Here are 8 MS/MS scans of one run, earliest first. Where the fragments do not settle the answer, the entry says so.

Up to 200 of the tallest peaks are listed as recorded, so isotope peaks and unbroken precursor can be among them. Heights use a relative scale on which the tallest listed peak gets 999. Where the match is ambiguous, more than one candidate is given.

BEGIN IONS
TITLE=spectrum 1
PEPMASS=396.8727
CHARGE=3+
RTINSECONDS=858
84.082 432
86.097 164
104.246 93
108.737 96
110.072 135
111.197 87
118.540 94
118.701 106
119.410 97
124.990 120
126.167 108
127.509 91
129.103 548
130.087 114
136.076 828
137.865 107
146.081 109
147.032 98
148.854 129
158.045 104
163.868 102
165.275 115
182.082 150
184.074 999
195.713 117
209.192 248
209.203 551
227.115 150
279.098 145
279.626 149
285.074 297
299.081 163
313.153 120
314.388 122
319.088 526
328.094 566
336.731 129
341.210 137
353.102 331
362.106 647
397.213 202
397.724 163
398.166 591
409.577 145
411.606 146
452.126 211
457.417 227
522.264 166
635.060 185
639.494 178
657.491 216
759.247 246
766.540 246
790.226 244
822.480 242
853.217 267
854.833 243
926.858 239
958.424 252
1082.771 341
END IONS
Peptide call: no reliable match

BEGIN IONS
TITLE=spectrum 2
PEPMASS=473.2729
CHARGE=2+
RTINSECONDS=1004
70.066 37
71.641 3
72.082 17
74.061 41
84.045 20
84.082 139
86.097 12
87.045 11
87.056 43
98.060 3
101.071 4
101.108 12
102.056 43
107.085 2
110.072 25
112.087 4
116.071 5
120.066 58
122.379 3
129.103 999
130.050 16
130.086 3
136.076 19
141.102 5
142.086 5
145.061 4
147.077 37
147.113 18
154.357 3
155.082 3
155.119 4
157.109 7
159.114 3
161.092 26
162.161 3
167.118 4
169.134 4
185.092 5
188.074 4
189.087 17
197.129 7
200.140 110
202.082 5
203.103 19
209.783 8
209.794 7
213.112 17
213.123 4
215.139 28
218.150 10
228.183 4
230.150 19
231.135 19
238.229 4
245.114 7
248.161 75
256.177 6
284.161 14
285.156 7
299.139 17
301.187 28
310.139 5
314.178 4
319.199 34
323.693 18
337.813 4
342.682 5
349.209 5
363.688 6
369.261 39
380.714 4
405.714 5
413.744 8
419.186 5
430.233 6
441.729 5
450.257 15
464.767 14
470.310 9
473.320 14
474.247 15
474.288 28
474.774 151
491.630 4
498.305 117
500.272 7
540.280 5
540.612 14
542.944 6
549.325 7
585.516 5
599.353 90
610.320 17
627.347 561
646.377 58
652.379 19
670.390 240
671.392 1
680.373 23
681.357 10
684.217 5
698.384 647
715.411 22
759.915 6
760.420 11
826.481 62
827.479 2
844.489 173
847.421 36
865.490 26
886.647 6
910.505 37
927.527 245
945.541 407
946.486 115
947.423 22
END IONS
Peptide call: RVIEEAKT, probability 0.95
Modifications: none; Mass error: +2.3 ppm
Peak identities:
ion	m/z
V immonium	72.082
T immonium	74.061
E-H2O immonium	84.045
K-NH3 immonium	84.082
L/I immonium	86.097
K immonium	101.108
y1-H2O	102.056
R-NH3 immonium	112.087
y1	120.066
a2	228.183
y2-H2O	230.150
y2-NH3	231.135
y2	248.161
b2	256.177
y3-H2O	301.187
b5++	314.178
y3	319.199
b3	369.261
b7++	413.744
y4-H2O	430.233
a4	470.310
b4	498.305
a5	599.353
b5-NH3	610.320
b5	627.347
a6	670.390
a6 M+1	671.392
b6-H2O	680.373
b6-NH3	681.357
b6	698.384
b7	826.481
b7 M+1	827.479
parent	945.541

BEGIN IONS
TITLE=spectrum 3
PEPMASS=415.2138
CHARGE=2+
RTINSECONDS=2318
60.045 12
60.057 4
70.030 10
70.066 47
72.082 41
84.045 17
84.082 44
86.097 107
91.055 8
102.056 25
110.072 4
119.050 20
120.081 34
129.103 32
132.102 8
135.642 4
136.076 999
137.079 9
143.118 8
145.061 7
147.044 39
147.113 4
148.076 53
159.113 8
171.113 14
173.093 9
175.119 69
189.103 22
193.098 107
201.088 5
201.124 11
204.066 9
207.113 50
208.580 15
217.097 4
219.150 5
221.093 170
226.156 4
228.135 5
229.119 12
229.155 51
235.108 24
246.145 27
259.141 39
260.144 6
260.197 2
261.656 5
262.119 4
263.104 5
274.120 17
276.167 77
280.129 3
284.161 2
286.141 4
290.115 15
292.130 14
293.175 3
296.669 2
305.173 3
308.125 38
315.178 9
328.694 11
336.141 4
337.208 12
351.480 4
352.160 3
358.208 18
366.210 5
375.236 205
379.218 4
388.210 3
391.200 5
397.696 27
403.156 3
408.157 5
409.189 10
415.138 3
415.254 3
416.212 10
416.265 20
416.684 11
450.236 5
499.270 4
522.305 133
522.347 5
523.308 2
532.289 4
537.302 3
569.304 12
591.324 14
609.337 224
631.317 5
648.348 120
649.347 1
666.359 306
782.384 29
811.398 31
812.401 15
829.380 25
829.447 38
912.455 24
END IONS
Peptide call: unknown

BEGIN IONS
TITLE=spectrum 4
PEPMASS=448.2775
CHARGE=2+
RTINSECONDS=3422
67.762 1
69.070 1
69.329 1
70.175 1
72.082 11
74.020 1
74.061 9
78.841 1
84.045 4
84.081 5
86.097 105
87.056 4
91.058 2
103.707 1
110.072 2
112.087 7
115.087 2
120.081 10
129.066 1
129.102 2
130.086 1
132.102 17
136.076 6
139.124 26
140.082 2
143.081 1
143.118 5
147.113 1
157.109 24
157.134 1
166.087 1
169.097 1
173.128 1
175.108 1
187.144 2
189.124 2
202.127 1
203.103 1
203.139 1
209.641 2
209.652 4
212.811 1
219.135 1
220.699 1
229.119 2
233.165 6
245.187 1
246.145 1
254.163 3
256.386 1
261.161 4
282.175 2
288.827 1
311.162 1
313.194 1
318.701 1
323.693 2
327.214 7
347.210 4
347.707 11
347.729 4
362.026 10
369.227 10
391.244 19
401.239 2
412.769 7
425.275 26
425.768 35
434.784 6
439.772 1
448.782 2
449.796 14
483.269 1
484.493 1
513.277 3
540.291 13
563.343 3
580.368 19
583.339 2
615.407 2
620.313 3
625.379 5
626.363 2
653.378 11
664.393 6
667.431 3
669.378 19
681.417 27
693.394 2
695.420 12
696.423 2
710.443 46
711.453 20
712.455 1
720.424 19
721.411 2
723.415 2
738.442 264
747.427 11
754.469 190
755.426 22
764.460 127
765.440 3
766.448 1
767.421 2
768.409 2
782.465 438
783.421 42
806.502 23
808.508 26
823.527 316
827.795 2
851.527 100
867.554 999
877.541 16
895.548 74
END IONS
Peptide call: no peptide assigned

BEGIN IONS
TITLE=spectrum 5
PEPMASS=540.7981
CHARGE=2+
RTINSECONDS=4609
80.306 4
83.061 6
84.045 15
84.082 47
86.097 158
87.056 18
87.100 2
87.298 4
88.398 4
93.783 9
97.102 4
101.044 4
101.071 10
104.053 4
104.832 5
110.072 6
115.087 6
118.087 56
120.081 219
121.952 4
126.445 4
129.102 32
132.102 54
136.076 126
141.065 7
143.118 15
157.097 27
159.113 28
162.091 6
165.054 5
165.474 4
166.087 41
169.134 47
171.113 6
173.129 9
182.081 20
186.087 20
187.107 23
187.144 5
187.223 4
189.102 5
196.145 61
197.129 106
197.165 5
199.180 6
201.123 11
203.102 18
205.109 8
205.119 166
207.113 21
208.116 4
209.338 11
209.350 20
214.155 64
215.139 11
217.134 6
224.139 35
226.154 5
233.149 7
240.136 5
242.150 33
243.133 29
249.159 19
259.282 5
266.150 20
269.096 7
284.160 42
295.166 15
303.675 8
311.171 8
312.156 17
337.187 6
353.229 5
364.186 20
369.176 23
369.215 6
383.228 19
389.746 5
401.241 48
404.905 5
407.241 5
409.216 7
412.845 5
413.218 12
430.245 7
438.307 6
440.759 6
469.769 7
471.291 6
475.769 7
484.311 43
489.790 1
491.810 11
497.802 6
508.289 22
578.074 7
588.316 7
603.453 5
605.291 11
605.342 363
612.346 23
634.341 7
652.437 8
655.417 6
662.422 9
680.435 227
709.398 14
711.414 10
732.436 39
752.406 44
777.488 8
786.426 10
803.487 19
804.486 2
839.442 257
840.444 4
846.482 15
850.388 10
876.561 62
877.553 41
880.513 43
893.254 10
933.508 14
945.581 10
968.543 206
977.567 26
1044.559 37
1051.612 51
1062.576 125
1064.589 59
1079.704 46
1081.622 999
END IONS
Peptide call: QLSFPVRAY, probability 0.85
Modifications: none; Mass error: +4.9 ppm
Peak identities:
ion	m/z
Q-NH3 immonium	84.045
L/I immonium	86.097
L/I immonium M+1	87.100
a1	101.071
F immonium	120.081
Y immonium	136.076
y1	182.081
a2	214.155
b2-H2O	224.139
b2	242.150
b3-H2O	311.171
b3-NH3	312.156
int(PVR)	353.229
y3	409.216
y4	508.289
y5-NH3	588.316
y5	605.342
y6	752.406
y7	839.442
y7 M+1	840.444
Probable second peptide in the scan: KLLEPVPVSV [z=2] - y1 118.087, y2 205.119, y4 401.241, b4 484.311, b6 680.435, b7 777.488, b8 876.561

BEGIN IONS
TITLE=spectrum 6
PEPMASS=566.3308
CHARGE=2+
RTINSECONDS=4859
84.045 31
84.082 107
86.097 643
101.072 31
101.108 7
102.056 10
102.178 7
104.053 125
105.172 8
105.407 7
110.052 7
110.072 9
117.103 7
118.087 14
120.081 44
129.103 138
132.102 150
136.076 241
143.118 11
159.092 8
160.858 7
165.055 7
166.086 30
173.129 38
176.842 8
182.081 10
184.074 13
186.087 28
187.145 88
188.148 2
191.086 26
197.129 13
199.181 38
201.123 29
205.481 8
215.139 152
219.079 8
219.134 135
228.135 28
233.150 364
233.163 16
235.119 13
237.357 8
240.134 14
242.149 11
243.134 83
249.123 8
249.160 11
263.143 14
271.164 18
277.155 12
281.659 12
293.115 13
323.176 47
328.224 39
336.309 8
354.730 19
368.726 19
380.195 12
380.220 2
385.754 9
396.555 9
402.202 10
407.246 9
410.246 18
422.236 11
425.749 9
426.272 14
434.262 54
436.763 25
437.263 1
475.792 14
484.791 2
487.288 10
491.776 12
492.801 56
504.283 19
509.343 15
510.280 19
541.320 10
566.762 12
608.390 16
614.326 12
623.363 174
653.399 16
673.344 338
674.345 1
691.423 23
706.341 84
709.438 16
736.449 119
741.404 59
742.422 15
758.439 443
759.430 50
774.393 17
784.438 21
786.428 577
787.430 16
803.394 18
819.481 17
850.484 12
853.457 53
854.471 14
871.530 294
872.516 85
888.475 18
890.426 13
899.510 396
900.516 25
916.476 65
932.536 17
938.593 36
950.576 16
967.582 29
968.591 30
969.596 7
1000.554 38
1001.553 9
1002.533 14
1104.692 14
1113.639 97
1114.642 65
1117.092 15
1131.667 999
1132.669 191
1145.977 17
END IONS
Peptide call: YPRQQLLTL, probability 0.95
Modifications: none; Mass error: +2.0 ppm
Peak identities:
ion	m/z
Q-NH3 immonium	84.045
L/I immonium	86.097
Q immonium	101.072
y1	132.102
Y immonium	136.076
y2-H2O	215.139
y2	233.150
int(QL)	242.149
y3-H2O	328.224
y8-H2O++	475.792
b8-H2O++	491.776
int(PRQQ)	510.280
int(PRQQL)	623.363
b5	673.344
b5 M+1	674.345
int(PRQQLL)	736.449
b6	786.428
b6 M+1	787.430
y7	871.530
b7	899.510
b7 M+1	900.516
y8-H2O	950.576
y8	968.591
y8 M+1	969.596
b8	1000.554
b8 M+1	1001.553

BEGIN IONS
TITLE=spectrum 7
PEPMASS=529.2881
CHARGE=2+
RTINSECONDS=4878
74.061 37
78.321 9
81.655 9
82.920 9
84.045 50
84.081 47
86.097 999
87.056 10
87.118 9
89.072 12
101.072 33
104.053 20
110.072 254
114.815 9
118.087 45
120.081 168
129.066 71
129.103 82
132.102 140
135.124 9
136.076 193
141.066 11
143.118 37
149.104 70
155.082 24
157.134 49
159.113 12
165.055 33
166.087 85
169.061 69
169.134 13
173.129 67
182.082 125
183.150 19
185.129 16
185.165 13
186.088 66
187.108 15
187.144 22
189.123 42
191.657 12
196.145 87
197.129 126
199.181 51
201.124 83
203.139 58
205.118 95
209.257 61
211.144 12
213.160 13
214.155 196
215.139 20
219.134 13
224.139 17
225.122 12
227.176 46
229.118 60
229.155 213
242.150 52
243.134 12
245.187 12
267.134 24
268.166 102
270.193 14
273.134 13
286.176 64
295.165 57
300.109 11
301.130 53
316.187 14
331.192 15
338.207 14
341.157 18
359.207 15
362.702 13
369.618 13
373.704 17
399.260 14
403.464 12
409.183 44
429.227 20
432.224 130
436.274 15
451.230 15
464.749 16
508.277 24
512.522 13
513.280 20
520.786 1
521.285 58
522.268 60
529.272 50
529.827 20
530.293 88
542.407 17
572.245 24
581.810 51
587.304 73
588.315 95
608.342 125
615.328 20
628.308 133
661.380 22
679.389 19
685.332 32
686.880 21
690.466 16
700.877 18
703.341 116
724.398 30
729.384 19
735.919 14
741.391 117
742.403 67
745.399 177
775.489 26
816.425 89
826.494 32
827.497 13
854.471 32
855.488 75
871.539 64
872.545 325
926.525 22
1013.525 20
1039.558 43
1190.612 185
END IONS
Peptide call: QILDGVHYL, probability 0.95
Modifications: none; Mass error: +1.2 ppm
Peak identities:
ion	m/z
Q-NH3 immonium	84.045
L/I immonium	86.097
a1	101.072
H immonium	110.072
y1	132.102
Y immonium	136.076
a2	214.155
b2-H2O	224.139
b2-NH3	225.122
b2	242.150
y2	295.165
b3-NH3	338.207
int(DGVH)	409.183
y3	432.224
y4-H2O	513.280
y5	588.315
b6-H2O	608.342
y6-H2O	685.332
y6	703.341
b7-H2O	745.399
y7	816.425

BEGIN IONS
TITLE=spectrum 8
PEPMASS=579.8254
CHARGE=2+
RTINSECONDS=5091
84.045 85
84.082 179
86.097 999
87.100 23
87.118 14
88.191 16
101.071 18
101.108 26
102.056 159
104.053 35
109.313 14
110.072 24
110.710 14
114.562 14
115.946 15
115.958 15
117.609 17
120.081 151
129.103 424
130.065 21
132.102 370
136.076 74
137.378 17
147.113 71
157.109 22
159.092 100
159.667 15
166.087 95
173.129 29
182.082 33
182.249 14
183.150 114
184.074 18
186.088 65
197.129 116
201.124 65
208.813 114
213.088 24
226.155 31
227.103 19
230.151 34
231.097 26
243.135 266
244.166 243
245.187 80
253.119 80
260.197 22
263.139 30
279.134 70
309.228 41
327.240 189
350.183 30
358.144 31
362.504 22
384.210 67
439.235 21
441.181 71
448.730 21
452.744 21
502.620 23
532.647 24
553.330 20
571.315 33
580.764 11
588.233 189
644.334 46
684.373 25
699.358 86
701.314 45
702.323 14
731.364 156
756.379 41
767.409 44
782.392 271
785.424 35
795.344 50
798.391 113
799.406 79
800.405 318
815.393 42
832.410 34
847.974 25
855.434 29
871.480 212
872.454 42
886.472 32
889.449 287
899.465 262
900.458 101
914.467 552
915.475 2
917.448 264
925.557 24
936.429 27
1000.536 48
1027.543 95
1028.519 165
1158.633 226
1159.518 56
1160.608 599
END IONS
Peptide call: KVVPEMTEIL, probability 0.95
Modifications: none; Mass error: -0.3 ppm
Peak identities:
ion	m/z
E-H2O immonium	84.045
K-NH3 immonium	84.082
L/I immonium	86.097
L/I immonium M+1	87.100
a1	101.108
E immonium	102.056
M immonium	104.053
y1	132.102
y2	245.187
b3-H2O	309.228
b3	327.240
int(PEM)	358.144
b7-H2O++	384.210
b8-H2O++	448.730
b5	553.330
parent-NH3++	571.315
int(PEMTE)	588.233
b6	684.373
int(PEMTEI)	701.314
int(PEMTEI) M+1	702.323
b7-H2O	767.409
b7	785.424
y7	832.410
a8	886.472
b8	914.467
b8 M+1	915.475
b9	1027.543

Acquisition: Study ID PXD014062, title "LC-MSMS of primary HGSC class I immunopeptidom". The biological material was derived from Homo sapiens. Tumor homogenized in CHAPS lysis buffer; MHC class I peptides immunoprecipitated with W6/32 antibody beads, dried; nano-LC C18 56-min gradient on Q Exactive HF, data-dependent top-20 MS/MS. Sample conditions: material: ovarian tumor tissue; clinical group: high-grade serous ovarian carcinoma; extract: MHC class I immunoprecipitated peptides (W6/32). Enzyme field: none; sample not digested. Data were collected on Q Exactive HF.